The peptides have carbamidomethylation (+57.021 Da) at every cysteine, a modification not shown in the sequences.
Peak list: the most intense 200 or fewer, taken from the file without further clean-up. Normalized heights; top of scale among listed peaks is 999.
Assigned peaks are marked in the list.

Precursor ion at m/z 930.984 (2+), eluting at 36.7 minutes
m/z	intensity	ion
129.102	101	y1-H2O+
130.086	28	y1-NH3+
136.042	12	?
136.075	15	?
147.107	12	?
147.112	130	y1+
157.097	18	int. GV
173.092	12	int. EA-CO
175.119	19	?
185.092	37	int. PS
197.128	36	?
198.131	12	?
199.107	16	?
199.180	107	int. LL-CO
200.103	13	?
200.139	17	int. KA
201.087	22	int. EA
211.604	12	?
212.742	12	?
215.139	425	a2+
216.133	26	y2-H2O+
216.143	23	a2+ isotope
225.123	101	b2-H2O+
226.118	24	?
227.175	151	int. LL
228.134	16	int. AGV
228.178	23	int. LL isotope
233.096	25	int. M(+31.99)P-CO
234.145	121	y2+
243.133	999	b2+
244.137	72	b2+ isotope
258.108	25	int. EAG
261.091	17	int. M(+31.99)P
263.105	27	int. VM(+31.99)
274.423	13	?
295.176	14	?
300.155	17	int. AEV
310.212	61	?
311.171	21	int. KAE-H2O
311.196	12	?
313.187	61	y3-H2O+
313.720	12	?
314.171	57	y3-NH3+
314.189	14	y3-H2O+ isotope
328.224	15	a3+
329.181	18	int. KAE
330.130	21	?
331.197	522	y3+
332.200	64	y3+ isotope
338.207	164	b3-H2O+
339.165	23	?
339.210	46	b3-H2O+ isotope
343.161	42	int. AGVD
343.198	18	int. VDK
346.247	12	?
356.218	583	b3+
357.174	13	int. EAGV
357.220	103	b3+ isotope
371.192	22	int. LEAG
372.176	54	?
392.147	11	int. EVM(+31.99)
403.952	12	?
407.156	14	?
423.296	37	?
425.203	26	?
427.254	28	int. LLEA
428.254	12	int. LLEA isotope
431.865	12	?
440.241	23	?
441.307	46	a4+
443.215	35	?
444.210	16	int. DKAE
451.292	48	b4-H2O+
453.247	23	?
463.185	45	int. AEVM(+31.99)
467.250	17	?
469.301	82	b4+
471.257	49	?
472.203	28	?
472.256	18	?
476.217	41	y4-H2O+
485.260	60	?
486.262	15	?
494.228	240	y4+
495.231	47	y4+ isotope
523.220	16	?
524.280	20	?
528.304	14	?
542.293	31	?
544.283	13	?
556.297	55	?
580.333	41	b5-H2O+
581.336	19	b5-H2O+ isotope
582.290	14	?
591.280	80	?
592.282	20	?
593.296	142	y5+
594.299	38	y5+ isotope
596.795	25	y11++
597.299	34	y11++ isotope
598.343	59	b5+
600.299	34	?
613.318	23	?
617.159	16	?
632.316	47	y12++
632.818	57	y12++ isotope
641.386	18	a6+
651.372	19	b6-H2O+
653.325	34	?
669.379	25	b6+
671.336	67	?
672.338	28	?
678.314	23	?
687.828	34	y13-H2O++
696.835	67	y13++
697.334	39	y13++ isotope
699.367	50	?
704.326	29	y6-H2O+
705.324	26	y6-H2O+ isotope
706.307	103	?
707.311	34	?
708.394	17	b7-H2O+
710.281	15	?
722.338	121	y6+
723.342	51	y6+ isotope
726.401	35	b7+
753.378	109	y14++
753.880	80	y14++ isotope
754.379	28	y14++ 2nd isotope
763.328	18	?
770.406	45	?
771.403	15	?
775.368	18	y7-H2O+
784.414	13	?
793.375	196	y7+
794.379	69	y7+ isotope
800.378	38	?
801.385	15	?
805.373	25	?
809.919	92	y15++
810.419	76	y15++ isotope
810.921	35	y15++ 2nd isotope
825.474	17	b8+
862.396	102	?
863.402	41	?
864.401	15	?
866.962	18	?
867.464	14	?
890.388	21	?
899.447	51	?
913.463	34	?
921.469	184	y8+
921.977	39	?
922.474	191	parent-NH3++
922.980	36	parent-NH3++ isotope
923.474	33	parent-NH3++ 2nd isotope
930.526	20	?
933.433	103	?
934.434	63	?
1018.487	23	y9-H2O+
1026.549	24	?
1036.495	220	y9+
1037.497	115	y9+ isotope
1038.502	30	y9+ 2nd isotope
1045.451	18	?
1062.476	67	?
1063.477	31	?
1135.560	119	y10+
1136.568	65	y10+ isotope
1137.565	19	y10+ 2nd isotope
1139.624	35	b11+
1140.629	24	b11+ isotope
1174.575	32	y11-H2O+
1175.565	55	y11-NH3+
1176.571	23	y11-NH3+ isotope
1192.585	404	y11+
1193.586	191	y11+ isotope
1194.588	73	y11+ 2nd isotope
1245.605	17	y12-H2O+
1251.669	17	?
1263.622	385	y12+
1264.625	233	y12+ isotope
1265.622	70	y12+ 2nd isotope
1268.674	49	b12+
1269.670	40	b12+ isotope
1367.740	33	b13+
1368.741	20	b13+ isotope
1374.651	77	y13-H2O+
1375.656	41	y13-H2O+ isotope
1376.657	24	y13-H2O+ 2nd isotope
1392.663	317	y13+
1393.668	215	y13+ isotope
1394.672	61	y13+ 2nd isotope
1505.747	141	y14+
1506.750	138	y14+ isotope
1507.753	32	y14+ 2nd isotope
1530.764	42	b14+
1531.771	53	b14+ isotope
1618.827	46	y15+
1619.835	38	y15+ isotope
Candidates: {"ELLLEAGVDKAEVM(+31.99)PSK": "good, 90%"}
Modifications: dioxidation on M14
Chemical formula: C80H137N19O29S
Calculated mass: 1859.9550 Da
Measured neutral mass: 1859.953 Da
Residues the ladder does not order: E1-L2

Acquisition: Organism of origin: Prevotella intermedia ATCC 25611 = DSM 20706. Conditions of this sample: strain: ATCC 25611; medium: brain-heart infusion and tryptic soy broth with hemin, vitamin K and cysteine; time: 24 h growth. The proteins underwent trypsin digestion. Instrument for these spectra: Orbitrap Fusion Lumos.